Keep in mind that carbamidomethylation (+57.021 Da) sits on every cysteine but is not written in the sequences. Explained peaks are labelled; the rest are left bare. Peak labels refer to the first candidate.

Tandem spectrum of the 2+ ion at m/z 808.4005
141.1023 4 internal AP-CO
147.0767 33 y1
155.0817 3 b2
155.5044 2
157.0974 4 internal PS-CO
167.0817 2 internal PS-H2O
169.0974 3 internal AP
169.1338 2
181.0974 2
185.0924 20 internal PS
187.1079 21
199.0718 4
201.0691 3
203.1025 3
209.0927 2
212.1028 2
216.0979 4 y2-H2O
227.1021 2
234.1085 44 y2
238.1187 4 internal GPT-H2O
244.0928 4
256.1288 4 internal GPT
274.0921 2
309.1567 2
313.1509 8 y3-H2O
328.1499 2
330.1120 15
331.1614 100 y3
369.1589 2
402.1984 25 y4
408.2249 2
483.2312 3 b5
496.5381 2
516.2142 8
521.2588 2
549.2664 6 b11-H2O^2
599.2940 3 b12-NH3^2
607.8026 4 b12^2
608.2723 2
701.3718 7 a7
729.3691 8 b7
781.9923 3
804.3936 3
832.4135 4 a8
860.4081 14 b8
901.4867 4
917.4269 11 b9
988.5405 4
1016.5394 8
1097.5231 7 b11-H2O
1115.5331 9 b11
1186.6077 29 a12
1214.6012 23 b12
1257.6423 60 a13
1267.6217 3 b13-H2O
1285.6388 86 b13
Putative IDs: {"GPDGRFVMGPTVAPSQ": "99%"}
Modified residues: none
Mass error: +2.5 ppm
Protein's organism: Mus musculus
Neutral mass: 1614.786 Da

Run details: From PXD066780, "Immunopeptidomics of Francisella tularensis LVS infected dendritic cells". Proteolytic digestion was not part of the sample preparation. The experiment used Q Exactive as its mass spectrometer.